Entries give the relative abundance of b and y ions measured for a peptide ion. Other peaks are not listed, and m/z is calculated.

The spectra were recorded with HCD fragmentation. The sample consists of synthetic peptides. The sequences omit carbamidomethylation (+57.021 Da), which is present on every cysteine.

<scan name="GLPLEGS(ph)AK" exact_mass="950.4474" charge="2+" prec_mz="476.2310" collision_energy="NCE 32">
<mz_array>147.11 171.11 218.15 268.17 391.18 442.17 571.21 684.30 781.35</mz_array>
<intensity_array>40 27 21 8 100 5 32 34 55</intensity_array>
<ann>"y1" "b2" "y2" "b3" "y7 2+" "y4" "y5" "y6" "y7"</ann>
</scan>

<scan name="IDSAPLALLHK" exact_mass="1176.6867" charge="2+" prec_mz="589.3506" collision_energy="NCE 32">
<mz_array>147.11 229.12 284.17 316.15 387.19 396.26 397.26 431.78 475.30 510.34 532.81 581.38 668.36 694.46 781.45 791.51 862.55 949.58 1064.61</mz_array>
<intensity_array>4 40 21 26 3 39 12 3 3 7 4 12 2 8 1 100 9 33 23</intensity_array>
<ann>"y1" "b2" "y2" "b3" "b4" "y7 2+" "y3" "y8 2+" "y9 2+" "y4" "y10 2+" "y5" "b7" "y6" "b8" "y7" "y8" "y9" "y10"</ann>
</scan>

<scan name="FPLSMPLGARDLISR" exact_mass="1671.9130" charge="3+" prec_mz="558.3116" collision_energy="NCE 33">
<mz_array>175.12 245.13 358.21 445.24 488.32 549.32 614.85 649.85 658.36 706.39 714.90 763.43</mz_array>
<intensity_array>5 11 2 2 5 32 14 3 100 4 80 21</intensity_array>
<ann>"y1" "b2" "b3" "b4" "y4" "y10 2+" "y11 2+" "b12 2+" "y12 2+" "b13 2+" "y13 2+" "y14 2+"</ann>
</scan>

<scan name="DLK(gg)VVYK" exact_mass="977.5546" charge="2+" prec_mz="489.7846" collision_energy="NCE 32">
<mz_array>147.11 229.12 310.18 375.73 409.24 432.27 471.26 508.31 570.32 669.39 750.45 863.53</mz_array>
<intensity_array>58 16 80 8 45 13 36 65 15 7 100 4</intensity_array>
<ann>"y1" "b2" "y2" "y5 2+" "y3" "y6 2+" "b3" "y4" "b4" "b5" "y5" "y6"</ann>
</scan>

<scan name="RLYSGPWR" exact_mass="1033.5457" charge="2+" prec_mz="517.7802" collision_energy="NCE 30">
<mz_array>175.12 270.19 430.72 433.26 458.25 515.27 520.29 577.31 602.30 674.36 765.37 860.44 878.45</mz_array>
<intensity_array>100 3 3 9 5 12 17 96 13 10 50 63 66</intensity_array>
<ann>"y1" "b2" "b7 2+" "b3" "y3" "y4" "b4" "b5" "y5" "b6" "y6" "b7" "y7"</ann>
</scan>

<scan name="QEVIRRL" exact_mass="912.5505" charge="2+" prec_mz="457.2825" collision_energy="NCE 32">
<mz_array>132.10 258.11 279.20 288.20 328.73 357.18 391.74 393.25 444.30 557.39 626.36 656.46 785.50</mz_array>
<intensity_array>7 19 2 15 45 7 100 7 6 4 13 6 4</intensity_array>
<ann>"y1" "b2" "y4 2+" "y2" "y5 2+" "b3" "b6 2+" "y6 2+" "y3" "y4" "b5" "y5" "y6"</ann>
</scan>

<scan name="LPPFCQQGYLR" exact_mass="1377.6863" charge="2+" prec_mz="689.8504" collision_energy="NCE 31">
<mz_array>175.12 211.14 288.20 508.29 536.26 584.78 633.31 636.35 764.40 924.44 1071.50 1168.56 1265.61</mz_array>
<intensity_array>2 9 1 2 1 19 100 1 2 6 5 49 1</intensity_array>
<ann>"y1" "b2" "y2" "y4" "y8 2+" "y9 2+" "y10 2+" "y5" "y6" "y7" "y8" "y9" "y10"</ann>
</scan>